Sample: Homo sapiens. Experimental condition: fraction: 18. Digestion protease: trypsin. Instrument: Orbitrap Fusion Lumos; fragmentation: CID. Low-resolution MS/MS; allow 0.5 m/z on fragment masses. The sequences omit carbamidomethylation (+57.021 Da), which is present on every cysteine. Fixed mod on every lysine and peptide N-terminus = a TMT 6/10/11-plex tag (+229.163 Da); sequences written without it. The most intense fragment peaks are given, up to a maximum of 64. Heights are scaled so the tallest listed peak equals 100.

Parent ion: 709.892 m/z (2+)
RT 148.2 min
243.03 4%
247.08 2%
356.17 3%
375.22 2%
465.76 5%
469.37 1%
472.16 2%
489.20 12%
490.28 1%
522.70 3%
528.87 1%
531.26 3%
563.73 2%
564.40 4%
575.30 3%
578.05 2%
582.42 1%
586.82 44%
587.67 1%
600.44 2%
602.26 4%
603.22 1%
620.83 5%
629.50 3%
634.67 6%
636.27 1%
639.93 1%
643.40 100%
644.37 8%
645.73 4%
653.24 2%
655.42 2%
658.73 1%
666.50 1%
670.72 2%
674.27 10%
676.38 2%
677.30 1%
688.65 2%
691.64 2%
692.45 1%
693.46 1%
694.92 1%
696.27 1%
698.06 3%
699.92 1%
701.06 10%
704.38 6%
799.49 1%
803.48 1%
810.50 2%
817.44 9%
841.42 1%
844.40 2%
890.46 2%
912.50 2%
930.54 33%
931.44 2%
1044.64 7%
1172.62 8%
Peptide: TMLELLNQLD (0.50) or TMLELINQLD (0.50)
Mass alone cannot separate the I and L versions.
Precursor neutral mass: 1417.769 Da
Peaks accounted for under the best match: y3 = 375.22, y4 = 489.20, y4 13C = 490.28, b3 = 575.30, y5 = 602.26, y5 13C = 603.22, parent-18^2 = 701.06, b4 = 704.38, b5 = 817.44, y7 = 844.40, b6-18 = 912.50, b6 = 930.54, b6 13C = 931.44, b7 = 1044.64, b8 = 1172.62